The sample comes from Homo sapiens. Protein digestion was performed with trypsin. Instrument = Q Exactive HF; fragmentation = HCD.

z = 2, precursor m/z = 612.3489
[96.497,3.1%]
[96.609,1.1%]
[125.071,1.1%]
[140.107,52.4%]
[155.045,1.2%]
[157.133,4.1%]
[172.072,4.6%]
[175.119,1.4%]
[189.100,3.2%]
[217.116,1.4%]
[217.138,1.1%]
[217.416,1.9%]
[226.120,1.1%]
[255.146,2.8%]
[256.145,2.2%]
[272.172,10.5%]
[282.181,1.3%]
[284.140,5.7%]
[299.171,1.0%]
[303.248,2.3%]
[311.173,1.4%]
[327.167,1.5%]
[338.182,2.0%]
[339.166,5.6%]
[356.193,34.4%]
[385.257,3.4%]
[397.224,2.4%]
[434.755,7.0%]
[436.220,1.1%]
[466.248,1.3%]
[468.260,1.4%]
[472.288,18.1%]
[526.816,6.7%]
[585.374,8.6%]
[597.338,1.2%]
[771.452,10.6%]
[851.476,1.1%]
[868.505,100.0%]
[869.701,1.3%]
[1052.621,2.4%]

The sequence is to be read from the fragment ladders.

The neutral mass of the precursor (m/z 612.3489, 2+) is 1222.683 Da.

The y series goes from the C-terminus, and its starting value is water plus a proton (19.018):
y1 175.119: +156.101 = R
y2 272.172: +97.053 = P
y3 385.257: +113.085 = L/I
y4 472.288: +87.031 = S
y5 585.374: +113.086 = L/I
y6 771.452: +186.078 = W
y7 868.505: +97.053 = P
y ion 1052.621: +184.116 = possibly A + L/I
Interval from the last y ion to the full peptide (MH+): 171.07 = possibly G + N

For the b series, read from the N-terminus and start from a proton (1.007):
b2 172.072: +171.065 = possibly G + N
b ion 356.193: +184.121 = possibly A + L/I

From these steps alone: <gap 171.065><gap 184.121>PWLSLPR. Any L could be I.

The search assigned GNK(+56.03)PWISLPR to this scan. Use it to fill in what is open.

Gap 171.065 -> GN (171.064)
Gap 184.121 -> K(+56.03) (184.121)
Whole peptide: calculated 1222.682 Da, measured 1222.683.

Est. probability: 0.90
Interpreted peaks:
ion	m/z
y7	868.51
b3	356.19
y4	472.29
y6	771.45
y2	272.17
y5	585.37
y7^2+	434.76
y8^2+	526.82
PW internal	284.14
b3-NH3	339.17
b2	172.07
y3	385.26
y2-NH3	255.15
y8	1052.62
PWI internal	397.22
PW-CO internal	256.15
b3-H2O	338.18
y1	175.12
K(+56.03)PW internal	468.26
K(+56.03)P internal	282.18
PWISL internal	597.34
b2-NH3	155.05
y7-NH3	851.48
b4-NH3	436.22
NK(+56.03) internal	299.17